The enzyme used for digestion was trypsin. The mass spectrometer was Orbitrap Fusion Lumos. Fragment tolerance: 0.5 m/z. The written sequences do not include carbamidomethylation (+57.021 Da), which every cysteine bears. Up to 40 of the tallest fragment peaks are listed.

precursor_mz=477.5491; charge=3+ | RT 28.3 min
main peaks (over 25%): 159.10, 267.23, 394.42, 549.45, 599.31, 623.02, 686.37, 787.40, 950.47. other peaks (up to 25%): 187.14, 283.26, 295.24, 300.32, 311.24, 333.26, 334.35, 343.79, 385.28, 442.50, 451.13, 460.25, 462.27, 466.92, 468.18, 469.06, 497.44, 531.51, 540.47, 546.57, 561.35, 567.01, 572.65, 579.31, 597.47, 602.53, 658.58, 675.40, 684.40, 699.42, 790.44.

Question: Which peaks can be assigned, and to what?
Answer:
159.10  a_2
187.14  b_2
300.32  y_5 2+
333.26  y_3
343.79  y_6 2+
385.28  y_7-H2O 2+
394.42  y_7 2+
462.27  y_4
466.92  y_8-H2O 2+
549.45  y_9 2+
599.31  y_5
623.02  y_10 2+
658.58  y_11 2+
686.37  y_6
787.40  y_7
950.47  y_8

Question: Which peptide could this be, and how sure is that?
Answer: DAFFYTSHESAR 99%

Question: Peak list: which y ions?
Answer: y3, y4, y5, y6, y7, y8, y9, y10 and y11.